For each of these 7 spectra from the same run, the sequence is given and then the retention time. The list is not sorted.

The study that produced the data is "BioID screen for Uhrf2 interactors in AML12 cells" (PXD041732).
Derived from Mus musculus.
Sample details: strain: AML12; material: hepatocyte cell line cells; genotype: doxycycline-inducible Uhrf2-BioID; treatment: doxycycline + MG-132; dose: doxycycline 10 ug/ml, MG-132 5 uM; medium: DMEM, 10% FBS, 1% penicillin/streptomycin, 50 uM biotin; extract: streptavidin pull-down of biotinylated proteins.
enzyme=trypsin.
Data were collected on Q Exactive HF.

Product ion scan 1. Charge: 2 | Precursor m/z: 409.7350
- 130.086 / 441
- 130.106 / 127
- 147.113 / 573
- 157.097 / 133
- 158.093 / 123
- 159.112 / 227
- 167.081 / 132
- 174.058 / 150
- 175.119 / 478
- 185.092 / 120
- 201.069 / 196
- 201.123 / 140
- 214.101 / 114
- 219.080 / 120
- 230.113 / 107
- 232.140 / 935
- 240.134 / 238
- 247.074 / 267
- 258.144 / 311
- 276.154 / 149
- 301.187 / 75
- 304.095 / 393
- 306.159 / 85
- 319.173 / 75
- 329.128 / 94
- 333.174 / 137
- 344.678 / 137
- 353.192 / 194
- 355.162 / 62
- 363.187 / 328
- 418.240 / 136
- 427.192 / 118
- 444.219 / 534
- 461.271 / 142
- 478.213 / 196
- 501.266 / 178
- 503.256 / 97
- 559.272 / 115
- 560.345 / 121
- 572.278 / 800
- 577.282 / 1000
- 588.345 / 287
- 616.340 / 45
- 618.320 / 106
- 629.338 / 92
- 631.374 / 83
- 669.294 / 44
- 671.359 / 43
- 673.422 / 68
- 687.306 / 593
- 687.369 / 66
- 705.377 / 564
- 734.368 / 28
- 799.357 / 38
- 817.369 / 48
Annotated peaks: y_1 +K at 147.113; y_2 +E at 276.154; y_3 +S at 363.187; y_4 +D at 478.213; y_5 +V at 577.282; y_6 +K at 705.377; y_6++ at 353.192; y_1-NH3 at 130.086; y_2-H2O at 258.144; y_5-H2O at 559.272; y_6-H2O at 687.369; y_6-NH3++ at 344.678
First choice: IKVDSEK, almost certain
Apparently also in the isolation window: MDGAPDGR (2+), giving y_1 at 175.119; y_2 at 232.140; b_2 at 247.074; b_3 at 304.095; y_4 at 444.219; y_6 at 572.278; y_7 at 687.306
Eluted at 17.9 min

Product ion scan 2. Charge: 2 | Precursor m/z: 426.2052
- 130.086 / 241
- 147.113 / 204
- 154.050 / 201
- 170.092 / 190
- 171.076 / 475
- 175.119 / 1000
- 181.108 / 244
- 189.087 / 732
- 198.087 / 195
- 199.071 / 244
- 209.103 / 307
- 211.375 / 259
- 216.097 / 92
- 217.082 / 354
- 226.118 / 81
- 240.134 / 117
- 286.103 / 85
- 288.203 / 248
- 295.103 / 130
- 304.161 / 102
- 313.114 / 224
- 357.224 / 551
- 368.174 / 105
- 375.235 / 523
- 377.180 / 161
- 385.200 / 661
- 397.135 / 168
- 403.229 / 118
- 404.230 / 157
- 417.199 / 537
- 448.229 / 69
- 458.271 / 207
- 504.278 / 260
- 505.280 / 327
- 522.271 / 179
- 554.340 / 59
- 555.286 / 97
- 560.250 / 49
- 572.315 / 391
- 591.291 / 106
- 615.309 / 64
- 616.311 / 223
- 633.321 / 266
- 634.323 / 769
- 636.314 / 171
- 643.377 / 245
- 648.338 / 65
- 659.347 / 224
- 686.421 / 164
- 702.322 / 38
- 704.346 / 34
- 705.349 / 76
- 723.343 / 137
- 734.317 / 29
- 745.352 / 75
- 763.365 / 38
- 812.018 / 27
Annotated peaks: y_1 +R at 175.119; y_2 +L at 288.203; y_3 +S at 375.235; y_4 +M[Oxidation] at 522.271; y_5 +N at 636.314; y_6 +S at 723.343; b_2 +QS at 216.097; y_3-H2O at 357.224; y_4-CH4SO at 458.271; y_5-CH4SO at 572.315; y_6-CH4SO at 659.347; b_2-H2O at 198.087; b_2-NH3 at 199.071; b_3-NH3 at 313.114; prec-H2O++ at 417.199
First choice: QSNM[Oxidation]SLR, almost certain
Eluted at 16.4 min

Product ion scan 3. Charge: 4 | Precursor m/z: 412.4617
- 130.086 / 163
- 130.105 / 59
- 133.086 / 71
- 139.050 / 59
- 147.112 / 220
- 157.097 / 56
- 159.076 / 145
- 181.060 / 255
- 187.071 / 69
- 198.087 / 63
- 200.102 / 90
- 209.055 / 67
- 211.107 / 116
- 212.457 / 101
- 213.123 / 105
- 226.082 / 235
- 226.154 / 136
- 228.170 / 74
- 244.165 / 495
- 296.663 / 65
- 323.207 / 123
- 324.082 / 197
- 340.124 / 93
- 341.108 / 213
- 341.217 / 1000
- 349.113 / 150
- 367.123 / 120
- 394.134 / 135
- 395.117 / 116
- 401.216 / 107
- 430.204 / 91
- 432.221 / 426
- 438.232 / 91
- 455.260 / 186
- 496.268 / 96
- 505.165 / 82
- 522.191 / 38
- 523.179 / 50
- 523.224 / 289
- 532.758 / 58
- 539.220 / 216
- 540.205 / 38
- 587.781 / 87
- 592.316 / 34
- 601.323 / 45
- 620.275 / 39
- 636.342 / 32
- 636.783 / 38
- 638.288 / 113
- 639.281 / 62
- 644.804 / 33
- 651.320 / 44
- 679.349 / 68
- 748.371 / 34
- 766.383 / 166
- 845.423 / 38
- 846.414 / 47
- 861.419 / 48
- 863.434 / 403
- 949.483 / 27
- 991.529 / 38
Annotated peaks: y_1 +K at 147.112; y_2 +P at 244.165; y_3 +P at 341.217; y_4 +N at 455.260; y_5 +H at 592.316; y_5++ at 296.663; y_6 +S at 679.349; y_7 +S at 766.383; y_8 +P at 863.434; y_8++ at 432.221; y_9 +K at 991.529; y_9++ at 496.268; y_1-NH3 at 130.086; y_2-H2O at 226.154; y_3-H2O at 323.207; y_4-NH3 at 438.232; y_7-H2O at 748.371; y_8-H2O at 845.423; y_8-NH3 at 846.414; y_11-NH3++ at 601.323; y_12-H2O++ at 636.342; b_2-NH3 at 226.082; b_3-H2O at 340.124; b_3-NH3 at 341.108; b_5-H2O at 539.220; b_5-NH3 at 540.205; b_6-H2O at 638.288; b_11-H2O++ at 587.781; b_12-H2O++ at 644.804; int DA-CO at 159.076; int DA at 187.071; int AQ at 200.102; int VK at 228.170; int PSSHN at 523.224; int PSSHNP at 620.275
First choice: QNDAQVKPSSHNPPK, almost certain
Eluted at 0.9 min

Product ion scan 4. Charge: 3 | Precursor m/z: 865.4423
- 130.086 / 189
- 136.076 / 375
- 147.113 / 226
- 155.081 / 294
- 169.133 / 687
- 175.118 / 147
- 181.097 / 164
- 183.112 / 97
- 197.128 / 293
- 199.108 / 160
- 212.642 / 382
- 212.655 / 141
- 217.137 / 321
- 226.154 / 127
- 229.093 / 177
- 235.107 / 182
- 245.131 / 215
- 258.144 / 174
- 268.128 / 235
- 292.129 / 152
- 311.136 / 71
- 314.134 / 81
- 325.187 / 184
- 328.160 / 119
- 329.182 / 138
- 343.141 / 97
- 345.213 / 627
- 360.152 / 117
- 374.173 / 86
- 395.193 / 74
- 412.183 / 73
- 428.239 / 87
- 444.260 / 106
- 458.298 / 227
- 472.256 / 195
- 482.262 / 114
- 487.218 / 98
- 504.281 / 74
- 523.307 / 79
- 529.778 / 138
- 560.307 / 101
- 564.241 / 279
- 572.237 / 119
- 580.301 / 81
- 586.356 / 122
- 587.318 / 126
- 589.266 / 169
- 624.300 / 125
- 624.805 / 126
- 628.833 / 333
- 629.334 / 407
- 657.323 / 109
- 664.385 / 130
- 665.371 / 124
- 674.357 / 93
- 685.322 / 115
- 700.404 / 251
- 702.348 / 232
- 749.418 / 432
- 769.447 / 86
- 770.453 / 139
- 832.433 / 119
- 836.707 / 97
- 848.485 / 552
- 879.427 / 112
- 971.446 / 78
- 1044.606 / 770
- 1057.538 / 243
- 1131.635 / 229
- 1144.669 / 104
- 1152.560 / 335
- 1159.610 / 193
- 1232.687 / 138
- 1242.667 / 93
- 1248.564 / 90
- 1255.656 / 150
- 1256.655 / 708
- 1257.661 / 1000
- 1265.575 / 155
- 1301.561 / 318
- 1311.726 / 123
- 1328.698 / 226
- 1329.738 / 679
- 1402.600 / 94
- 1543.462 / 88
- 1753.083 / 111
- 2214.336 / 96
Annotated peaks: y_1 +K at 147.113; y_3 +PT at 345.213; y_4 +L at 458.298; y_5 +Q at 586.356; y_6 +Y at 749.418; y_7 +V at 848.485; y_9 +PV at 1044.606; y_10 +S at 1131.635; y_11 +T at 1232.687; y_12 +P at 1329.738; y_12++ at 665.371; b_2 +LM at 245.131; b_3 +E at 374.173; b_5 +TN at 589.266; b_6 +I at 702.348; b_12 at 1265.575; y_1-NH3 at 130.086; y_12-H2O at 1311.726; b_5-NH3 at 572.237; b_6-NH3 at 685.322; b_12-NH3 at 1248.564; a_2 at 217.137; a_6 at 674.357; int GFS at 292.129; int TNI at 329.182; int SSNA at 360.152; int PTSPV at 482.262; int VYQL at 504.281; int PVVYQ at 587.318; int PVVYQL at 700.404; imm(Y) at 136.076
First choice: LMETNIGFSSNAPTSPVVYQLPTK, almost certain
Eluted at 67.0 min

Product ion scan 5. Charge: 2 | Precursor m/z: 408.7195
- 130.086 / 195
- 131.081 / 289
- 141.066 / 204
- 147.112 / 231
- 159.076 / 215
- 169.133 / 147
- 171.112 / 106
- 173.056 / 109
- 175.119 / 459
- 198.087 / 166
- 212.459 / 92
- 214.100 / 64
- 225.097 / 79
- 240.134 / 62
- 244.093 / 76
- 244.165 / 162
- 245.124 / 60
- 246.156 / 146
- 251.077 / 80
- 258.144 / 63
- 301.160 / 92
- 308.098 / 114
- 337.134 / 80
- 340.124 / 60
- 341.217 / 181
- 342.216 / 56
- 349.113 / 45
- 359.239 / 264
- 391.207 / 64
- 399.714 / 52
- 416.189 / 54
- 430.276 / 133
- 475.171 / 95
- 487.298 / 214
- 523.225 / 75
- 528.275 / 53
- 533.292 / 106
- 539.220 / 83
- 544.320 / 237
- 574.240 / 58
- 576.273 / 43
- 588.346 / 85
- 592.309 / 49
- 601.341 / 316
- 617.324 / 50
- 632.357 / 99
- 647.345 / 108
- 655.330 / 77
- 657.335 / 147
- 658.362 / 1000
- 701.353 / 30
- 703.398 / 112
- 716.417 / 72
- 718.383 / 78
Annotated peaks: y_1 +R at 175.119; y_2 +A at 246.156; y_3 +L at 359.239; y_4 +A at 430.276; y_5 +G at 487.298; y_6 +G at 544.320; y_7 +G at 601.341; y_8 +G at 658.362; b_2 +GT at 159.076; y_3-NH3 at 342.216; b_2-H2O at 141.066; b_3-H2O at 198.087; a_2 at 131.081; prec-H2O++ at 399.714
First choice: GTGGGGALAR, almost certain
Eluted at 18.3 min

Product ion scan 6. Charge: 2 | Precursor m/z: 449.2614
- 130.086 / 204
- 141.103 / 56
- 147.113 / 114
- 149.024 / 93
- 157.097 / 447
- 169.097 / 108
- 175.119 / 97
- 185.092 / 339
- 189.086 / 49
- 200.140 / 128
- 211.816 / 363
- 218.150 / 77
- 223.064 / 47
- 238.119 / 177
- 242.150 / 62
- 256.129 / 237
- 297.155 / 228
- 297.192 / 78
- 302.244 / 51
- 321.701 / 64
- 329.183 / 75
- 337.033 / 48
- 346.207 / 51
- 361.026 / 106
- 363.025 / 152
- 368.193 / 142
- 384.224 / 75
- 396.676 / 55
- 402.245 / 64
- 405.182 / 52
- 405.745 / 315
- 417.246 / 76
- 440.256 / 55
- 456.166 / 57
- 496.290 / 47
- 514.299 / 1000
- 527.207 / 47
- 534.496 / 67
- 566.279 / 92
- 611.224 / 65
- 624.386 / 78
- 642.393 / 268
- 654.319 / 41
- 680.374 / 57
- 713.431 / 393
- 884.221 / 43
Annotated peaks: y_1 +K at 147.113; y_2 +A at 218.150; y_3 +Q at 346.207; y_4 +A at 417.246; y_5 +P at 514.299; y_6 +K at 642.393; y_6++ at 321.701; y_7 +A at 713.431; y_8++ +P at 405.745; b_2 +SP at 185.092; b_3 +A at 256.129; b_4 +K at 384.224; b_7 +PAQ at 680.374; y_1-NH3 at 130.086; y_2-H2O at 200.140; y_3-NH3 at 329.183; b_3-H2O at 238.119; a_2 at 157.097; prec-H2O++ at 440.256; int PA-CO at 141.103; int PA at 169.097; int PAQ at 297.155; int PAK at 297.192; int PAQA at 368.193
First choice: SPAKPAQAK, almost certain
Eluted at 14.7 min

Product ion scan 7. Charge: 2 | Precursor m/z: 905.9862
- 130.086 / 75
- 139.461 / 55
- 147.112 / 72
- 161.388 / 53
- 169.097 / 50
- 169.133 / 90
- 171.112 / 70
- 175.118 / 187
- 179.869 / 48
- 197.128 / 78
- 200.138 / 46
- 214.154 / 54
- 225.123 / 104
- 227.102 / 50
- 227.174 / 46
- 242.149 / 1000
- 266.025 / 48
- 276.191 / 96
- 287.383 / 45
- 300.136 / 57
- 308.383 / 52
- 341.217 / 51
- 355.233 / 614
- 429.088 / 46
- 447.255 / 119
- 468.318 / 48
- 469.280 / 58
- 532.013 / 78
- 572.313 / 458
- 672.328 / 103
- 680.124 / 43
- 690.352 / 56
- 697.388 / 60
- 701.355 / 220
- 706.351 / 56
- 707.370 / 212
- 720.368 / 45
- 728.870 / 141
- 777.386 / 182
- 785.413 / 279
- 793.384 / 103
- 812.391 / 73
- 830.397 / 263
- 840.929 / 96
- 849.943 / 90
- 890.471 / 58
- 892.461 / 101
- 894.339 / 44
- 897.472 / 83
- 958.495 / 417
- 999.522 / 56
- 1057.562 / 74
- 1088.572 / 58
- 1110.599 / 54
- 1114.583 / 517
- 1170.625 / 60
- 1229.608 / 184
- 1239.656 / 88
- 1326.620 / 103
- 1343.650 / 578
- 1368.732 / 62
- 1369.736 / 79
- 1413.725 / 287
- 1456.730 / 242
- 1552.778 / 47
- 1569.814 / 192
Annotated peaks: y_1 +R at 175.118; y_5 at 572.313; y_6 +E at 701.355; y_7 +E at 830.397; y_8 +K at 958.495; y_9 +V at 1057.562; y_10 +G at 1114.583; y_11 +D at 1229.608; y_12 +N at 1343.650; y_12++ at 672.328; y_13 +I at 1456.730; y_13++ at 728.870; y_14 +L at 1569.814; y_14++ at 785.413; b_2 +IQ at 242.149; b_3 +L at 355.233; b_4 +I at 468.318; b_6 +ND at 697.388; b_11 at 1239.656; y_7-H2O at 812.391; y_12-NH3 at 1326.620; y_14-NH3 at 1552.778; y_15-NH3++ at 840.929; b_2-NH3 at 225.123; a_2 at 214.154; prec-NH3++ at 897.472; int EP at 227.102; int LI at 227.174; int LIN at 341.217
First choice: IQLINDGVKEEPTAQR, almost certain
Eluted at 64.8 min